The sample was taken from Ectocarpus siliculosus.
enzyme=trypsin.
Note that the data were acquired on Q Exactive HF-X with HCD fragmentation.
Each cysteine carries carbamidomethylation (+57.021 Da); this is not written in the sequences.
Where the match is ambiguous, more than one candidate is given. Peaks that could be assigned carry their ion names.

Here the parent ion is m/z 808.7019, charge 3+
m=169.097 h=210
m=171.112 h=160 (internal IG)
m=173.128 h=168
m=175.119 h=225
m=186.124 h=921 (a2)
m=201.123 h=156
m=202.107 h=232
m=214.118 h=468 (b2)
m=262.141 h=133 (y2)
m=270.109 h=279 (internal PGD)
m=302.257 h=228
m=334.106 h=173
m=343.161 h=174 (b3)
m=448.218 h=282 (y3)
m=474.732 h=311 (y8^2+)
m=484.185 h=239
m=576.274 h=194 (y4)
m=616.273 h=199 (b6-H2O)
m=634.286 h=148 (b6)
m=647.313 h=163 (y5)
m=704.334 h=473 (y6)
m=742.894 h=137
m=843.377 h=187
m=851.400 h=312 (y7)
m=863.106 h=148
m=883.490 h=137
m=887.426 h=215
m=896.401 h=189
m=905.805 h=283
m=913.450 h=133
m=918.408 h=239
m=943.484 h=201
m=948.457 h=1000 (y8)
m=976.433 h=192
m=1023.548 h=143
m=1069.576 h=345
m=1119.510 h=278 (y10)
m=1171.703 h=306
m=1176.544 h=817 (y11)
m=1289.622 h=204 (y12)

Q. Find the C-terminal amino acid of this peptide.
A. The residue is lysine (K).

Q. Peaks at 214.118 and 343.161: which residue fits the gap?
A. The gap equals 129.043 and corresponds to glutamate (E), which has a residue mass of 129.043.

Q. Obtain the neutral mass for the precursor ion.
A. 2423.084 Da, obtained as 3 × (m/z − 1.00728).

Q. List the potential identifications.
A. NVEGSFPGDMTIGGNPFGAQWDK
Confidence: almost certain, 99%